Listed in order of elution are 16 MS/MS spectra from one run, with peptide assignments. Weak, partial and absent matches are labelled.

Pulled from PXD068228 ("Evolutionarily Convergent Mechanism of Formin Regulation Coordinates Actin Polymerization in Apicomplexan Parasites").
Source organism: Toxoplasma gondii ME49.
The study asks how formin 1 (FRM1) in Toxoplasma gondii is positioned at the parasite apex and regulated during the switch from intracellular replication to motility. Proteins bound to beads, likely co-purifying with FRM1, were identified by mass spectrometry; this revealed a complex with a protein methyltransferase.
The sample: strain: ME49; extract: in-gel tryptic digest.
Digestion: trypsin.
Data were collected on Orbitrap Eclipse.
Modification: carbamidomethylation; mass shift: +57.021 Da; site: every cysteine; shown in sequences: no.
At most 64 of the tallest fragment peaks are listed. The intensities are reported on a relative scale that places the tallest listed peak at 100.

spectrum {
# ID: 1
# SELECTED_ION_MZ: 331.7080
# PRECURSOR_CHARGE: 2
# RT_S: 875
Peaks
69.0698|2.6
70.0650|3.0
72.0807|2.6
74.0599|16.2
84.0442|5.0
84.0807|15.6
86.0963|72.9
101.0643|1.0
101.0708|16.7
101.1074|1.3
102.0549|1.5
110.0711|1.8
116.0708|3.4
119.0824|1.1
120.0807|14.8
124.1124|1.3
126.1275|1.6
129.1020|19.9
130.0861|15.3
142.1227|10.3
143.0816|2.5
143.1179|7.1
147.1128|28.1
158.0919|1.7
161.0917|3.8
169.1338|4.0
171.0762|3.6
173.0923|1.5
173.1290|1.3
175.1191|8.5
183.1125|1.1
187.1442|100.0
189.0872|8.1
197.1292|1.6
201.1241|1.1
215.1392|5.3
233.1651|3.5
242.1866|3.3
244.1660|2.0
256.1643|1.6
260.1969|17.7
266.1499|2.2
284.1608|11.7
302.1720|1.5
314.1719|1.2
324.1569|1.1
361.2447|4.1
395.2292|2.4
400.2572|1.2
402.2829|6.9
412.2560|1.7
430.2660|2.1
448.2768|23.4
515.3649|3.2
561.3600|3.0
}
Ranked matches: no reliable match

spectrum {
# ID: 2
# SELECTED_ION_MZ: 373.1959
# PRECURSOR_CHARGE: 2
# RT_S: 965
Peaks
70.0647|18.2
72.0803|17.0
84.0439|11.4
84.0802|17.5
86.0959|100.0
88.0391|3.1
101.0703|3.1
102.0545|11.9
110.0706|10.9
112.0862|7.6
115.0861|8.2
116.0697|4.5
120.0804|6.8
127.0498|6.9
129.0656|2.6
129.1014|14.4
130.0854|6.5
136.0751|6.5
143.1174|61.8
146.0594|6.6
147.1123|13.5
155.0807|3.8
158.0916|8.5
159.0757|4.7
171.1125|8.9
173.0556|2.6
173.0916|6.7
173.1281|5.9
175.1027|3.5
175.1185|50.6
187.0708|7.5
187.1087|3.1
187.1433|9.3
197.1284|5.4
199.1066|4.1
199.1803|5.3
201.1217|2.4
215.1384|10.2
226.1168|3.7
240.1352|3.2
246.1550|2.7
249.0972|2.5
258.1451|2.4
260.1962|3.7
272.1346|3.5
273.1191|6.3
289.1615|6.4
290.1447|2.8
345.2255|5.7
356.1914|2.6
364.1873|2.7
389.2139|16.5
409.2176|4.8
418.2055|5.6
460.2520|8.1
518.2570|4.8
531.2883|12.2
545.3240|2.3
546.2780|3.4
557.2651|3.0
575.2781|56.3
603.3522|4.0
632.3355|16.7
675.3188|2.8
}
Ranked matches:
* GLGEVDR - probable, 85%
Calculated mass: 744.3766 Da
Precursor error: +0.8 ppm
Organism: Toxoplasma gondii
Order taken from the database: G1-L2
Identified fragments: 86.0959 is immonium L/I; 143.1174 is a(2); 575.2781 is y(5); 175.1185 is y(1); 72.0803 is immonium V; 389.2139 is y(3); 102.0545 is immonium E; 84.0439 is immonium E-18; 171.1125 is b(2); 158.0916 is y(1)-17; 112.0862 is immonium R-17; 187.0708 is internal GE; 273.1191 is y(2)-17; 518.2570 is y(4); 159.0757 is internal GE-28; 272.1346 is y(2)-18; 88.0391 is immonium D; 557.2651 is y(5)-18; 290.1447 is y(2); 364.1873 is prec-18^2

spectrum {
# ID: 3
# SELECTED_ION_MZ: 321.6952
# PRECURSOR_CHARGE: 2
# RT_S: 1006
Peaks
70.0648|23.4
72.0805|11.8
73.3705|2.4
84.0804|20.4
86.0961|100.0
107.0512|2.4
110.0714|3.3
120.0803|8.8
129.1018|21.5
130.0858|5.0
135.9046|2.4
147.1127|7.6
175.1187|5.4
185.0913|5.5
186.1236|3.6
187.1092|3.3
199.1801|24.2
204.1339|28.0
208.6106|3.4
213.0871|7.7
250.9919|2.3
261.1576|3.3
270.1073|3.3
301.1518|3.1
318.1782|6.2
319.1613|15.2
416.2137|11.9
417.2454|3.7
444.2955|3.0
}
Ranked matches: unknown

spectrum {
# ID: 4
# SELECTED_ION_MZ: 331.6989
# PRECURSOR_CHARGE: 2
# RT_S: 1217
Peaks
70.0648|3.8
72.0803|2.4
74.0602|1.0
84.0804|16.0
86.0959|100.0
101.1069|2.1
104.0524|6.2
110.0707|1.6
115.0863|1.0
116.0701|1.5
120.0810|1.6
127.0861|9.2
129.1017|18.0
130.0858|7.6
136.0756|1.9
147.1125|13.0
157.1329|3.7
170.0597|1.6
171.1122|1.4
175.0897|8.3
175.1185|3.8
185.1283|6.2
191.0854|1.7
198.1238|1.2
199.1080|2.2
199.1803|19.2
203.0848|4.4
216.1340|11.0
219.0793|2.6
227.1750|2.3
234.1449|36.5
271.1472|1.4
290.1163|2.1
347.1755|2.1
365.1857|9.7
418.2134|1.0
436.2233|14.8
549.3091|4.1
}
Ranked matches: unassigned

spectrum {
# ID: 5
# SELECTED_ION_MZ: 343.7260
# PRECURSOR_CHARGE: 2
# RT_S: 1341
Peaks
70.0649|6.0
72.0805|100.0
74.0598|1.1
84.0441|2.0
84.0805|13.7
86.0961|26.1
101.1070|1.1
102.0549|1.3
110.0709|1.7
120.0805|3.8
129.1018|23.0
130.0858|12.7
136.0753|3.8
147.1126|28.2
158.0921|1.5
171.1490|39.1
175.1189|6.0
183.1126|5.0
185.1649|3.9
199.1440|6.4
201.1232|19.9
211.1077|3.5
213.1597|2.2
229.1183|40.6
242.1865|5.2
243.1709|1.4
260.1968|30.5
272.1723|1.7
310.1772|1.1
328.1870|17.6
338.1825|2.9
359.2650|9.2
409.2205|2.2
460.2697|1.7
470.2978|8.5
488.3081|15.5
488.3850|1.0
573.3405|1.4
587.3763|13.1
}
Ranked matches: not identified

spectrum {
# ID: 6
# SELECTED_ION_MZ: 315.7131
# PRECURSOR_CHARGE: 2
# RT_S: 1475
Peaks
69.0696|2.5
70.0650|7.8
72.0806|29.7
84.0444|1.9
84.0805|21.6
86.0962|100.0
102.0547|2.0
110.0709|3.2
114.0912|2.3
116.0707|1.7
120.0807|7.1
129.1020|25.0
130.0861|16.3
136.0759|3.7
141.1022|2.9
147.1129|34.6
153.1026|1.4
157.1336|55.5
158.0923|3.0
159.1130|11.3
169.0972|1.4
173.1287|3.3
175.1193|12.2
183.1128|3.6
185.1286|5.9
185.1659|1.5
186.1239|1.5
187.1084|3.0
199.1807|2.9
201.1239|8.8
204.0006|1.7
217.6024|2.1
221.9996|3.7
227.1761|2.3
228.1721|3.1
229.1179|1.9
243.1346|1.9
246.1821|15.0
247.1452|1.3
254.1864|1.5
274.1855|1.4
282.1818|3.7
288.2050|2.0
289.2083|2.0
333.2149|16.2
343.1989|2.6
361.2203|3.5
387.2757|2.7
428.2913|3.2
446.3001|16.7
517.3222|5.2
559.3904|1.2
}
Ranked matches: unknown

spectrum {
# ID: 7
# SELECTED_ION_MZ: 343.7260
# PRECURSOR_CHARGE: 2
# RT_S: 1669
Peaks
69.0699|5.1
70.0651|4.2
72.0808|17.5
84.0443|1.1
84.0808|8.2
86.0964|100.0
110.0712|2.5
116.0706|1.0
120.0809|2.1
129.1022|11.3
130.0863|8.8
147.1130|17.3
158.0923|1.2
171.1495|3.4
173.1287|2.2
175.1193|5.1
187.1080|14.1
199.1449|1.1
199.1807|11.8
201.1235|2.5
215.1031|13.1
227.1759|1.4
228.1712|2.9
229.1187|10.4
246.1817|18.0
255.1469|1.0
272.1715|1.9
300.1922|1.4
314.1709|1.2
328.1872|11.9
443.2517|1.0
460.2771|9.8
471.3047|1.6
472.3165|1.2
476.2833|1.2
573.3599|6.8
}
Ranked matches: unknown

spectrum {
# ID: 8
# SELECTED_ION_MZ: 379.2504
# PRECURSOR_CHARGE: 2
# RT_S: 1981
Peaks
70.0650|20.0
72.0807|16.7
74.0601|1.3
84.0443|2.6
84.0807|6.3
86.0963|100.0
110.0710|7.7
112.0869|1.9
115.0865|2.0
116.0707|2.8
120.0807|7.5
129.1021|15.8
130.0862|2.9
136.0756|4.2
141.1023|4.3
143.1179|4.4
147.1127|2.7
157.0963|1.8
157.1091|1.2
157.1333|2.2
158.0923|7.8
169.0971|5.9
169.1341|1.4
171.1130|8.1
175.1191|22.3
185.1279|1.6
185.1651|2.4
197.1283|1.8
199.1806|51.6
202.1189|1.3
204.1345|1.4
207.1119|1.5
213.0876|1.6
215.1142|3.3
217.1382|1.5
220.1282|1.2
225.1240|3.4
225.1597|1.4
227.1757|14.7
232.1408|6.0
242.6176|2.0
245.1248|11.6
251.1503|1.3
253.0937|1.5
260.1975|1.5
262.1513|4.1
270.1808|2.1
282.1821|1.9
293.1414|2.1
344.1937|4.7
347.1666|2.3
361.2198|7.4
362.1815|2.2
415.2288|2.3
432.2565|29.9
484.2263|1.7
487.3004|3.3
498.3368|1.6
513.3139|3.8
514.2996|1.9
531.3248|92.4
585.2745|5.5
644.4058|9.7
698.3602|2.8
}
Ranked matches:
* LIVAVSR - confident, 98%
Calculated mass: 756.4858 Da
Precursor error: +0.6 ppm
Organism: Toxoplasma gondii
Order taken from the database: none
Identified fragments: 86.0963 is immonium L/I; 531.3248 is y(5); 199.1806 is a(2); 432.2565 is y(4); 175.1191 is y(1); 72.0807 is immonium V; 227.1757 is b(2); 245.1248 is y(2)-17; 644.4058 is y(6); 171.1130 is internal VA; 158.0923 is y(1)-17; 361.2198 is y(3); 344.1937 is y(3)-17; 143.1179 is internal VA-28; 262.1513 is y(2); 513.3139 is y(5)-18; 415.2288 is y(4)-17; 270.1808 is internal VAV; 112.0869 is immonium R-17; 514.2996 is y(5)-17; 157.1091 is y(1)-18
Further peaks fit a co-eluting peptide: GVPALITHDGR (3+, m/z 379.21): 157.0963 is b(2); 232.1408 is y(2); 347.1666 is y(3); 484.2263 is y(4); 585.2745 is y(5); 698.3602 is y(6)

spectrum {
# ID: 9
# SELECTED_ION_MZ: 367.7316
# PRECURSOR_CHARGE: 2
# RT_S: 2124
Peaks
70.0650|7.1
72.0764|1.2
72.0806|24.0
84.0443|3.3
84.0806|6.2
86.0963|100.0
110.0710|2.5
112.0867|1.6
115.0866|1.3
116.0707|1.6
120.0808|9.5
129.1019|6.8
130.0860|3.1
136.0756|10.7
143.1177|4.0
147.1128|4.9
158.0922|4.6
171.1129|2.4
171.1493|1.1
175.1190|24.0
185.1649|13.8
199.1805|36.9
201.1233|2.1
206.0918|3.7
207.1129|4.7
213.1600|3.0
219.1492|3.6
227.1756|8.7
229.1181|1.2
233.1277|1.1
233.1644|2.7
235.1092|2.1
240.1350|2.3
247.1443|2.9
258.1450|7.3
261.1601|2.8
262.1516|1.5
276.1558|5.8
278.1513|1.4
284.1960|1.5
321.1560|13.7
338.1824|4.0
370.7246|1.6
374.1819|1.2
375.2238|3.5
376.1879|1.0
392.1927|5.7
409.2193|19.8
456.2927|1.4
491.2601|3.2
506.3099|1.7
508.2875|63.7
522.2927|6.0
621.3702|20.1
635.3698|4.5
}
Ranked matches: not identified

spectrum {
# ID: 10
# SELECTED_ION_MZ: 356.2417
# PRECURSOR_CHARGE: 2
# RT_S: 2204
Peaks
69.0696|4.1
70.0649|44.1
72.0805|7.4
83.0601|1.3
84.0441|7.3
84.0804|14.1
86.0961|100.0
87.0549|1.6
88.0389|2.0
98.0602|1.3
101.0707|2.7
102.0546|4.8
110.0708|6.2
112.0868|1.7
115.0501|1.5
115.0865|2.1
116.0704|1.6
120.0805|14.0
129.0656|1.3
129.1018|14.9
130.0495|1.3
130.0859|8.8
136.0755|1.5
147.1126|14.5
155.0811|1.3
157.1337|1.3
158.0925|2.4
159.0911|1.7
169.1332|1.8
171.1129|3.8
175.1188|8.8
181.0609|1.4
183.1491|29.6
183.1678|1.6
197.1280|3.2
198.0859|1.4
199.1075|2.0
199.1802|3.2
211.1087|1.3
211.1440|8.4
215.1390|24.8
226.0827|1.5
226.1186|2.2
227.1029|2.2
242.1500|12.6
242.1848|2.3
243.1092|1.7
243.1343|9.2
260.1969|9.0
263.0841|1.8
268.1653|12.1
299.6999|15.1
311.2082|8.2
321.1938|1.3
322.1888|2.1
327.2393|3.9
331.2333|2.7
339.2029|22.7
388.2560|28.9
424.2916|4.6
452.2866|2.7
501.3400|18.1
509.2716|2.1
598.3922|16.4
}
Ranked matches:
* IPIGALK - probable, 95%
Calculated mass: 710.4691 Da
Precursor error: -0.3 ppm
Organism: Toxoplasma gondii
Order taken from the database: none
Identified fragments: 86.0961 is immonium L/I; 70.0649 is immonium P; 183.1491 is a(2); 388.2560 is y(4); 339.2029 is internal PIGA; 501.3400 is y(5); 598.3922 is y(6); 299.6999 is y(6)^2; 129.1018 is y(1)-18; 147.1126 is y(1); 84.0804 is immonium K-17; 242.1500 is internal IGA; 268.1653 is internal PIG; 260.1969 is y(2); 130.0859 is y(1)-17; 211.1440 is b(2); 424.2916 is a(5); 171.1129 is internal IG; 101.0707 is internal GA-28; 452.2866 is b(5); 331.2333 is y(3); 242.1848 is y(2)-18; 129.0656 is internal GA

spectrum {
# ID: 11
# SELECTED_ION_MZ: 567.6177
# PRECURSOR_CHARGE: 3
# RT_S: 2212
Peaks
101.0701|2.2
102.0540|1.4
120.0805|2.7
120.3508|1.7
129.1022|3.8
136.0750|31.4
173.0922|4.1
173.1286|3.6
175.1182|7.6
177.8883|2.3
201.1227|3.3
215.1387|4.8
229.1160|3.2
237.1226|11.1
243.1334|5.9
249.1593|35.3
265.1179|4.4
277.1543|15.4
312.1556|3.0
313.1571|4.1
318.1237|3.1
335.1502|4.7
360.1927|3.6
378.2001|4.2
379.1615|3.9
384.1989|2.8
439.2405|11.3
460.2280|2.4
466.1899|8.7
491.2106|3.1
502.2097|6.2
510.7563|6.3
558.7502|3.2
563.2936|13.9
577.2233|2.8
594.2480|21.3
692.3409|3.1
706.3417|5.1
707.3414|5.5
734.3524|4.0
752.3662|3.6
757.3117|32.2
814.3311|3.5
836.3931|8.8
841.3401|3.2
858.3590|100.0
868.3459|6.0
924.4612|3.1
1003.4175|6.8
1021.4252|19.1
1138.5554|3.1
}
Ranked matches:
* RGPQPESLGSEPSGFR - probable, 90%
Calculated mass: 1699.8278 Da
Precursor error: +2.0 ppm
Organism: Toxoplasma gondii
Order taken from the database: R1-Q4, P5-S7, G9-S10, P12-F15
Identified fragments: 563.2936 is y(5); 439.2405 is b(4); 836.3931 is y(8); 175.1182 is y(1); 734.3524 is b(7)-18; 752.3662 is b(7); 1138.5554 is b(11); 692.3409 is y(6); 120.0805 is immonium F; 101.0701 is immonium Q; 102.0540 is immonium E
Further peaks fit a co-eluting peptide: LYTYQMCR (2+, m/z 567.76): 277.1543 is b(2); 335.1502 is y(2); 378.2001 is b(3); 466.1899 is y(3); 594.2480 is y(4); 757.3117 is y(5); 858.3590 is y(6); 1021.4252 is y(7)

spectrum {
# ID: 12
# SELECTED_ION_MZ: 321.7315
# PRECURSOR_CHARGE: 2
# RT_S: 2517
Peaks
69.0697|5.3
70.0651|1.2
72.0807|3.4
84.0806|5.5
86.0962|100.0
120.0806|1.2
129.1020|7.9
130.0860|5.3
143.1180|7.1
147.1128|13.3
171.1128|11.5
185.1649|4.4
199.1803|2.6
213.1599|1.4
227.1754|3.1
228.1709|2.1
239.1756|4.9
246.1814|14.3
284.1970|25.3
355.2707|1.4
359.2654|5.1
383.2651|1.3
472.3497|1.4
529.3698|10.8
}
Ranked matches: unidentified

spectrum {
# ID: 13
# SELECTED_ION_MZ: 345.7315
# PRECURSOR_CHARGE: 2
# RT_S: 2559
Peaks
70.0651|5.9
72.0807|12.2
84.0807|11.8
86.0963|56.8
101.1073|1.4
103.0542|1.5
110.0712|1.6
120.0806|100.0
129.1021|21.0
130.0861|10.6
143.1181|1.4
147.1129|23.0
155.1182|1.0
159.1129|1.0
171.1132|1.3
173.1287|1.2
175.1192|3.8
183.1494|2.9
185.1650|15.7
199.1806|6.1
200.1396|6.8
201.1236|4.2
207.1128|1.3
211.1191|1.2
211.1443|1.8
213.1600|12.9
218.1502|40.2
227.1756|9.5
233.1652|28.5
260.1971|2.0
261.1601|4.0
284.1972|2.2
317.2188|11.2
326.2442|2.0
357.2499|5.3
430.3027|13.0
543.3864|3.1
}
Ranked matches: unidentified

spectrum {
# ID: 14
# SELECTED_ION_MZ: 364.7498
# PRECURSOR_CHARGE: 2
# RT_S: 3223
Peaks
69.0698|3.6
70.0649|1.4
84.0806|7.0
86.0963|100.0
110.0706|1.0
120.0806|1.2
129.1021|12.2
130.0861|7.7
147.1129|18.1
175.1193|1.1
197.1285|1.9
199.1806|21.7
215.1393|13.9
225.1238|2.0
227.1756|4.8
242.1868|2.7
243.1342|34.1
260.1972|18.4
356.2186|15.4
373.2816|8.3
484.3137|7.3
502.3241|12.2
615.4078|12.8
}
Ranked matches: unidentified

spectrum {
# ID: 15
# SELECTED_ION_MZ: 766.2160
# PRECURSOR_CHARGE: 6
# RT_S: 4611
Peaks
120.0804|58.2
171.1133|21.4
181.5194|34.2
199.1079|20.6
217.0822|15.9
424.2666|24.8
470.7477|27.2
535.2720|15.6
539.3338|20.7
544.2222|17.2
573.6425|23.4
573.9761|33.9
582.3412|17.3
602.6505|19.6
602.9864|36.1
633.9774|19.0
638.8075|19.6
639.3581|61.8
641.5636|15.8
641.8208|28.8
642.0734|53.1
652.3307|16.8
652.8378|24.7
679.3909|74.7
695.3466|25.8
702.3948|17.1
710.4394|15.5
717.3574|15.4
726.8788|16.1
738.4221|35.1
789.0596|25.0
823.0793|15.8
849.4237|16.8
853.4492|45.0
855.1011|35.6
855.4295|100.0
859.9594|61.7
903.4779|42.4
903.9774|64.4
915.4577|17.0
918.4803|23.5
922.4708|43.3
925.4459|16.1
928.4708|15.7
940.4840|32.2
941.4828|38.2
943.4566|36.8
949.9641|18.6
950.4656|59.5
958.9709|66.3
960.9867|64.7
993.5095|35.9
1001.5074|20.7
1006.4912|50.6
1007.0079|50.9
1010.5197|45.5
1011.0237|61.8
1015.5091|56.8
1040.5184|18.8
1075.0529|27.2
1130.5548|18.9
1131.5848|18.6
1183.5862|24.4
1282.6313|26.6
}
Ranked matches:
* VYEMTLPVFDPRKCSPQVHEPAVEFCVLFTPGLPDM(+15.99)LEK - possible, 40%
Identified fragments: 960.9867 is b(16)^2; 120.0804 is immonium F; 1015.5091 is y(9); 1282.6313 is b(22)-18^2; 915.4577 is b(8)-18

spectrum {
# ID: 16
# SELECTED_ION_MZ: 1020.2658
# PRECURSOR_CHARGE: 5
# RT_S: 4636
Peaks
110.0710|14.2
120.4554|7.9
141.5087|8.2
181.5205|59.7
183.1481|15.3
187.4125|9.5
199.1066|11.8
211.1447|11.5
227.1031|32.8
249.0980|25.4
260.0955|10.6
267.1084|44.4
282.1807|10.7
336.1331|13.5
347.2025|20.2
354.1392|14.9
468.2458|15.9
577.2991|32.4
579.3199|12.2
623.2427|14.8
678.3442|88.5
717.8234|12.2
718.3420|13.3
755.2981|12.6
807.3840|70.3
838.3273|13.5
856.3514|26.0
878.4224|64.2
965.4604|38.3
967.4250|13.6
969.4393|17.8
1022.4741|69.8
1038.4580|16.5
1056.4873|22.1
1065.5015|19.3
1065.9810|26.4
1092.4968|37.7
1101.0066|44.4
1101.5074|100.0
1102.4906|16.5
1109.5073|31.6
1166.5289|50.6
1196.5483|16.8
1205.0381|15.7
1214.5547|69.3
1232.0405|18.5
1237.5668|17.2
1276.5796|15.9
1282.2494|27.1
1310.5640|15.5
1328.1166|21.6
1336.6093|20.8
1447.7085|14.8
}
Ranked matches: not identified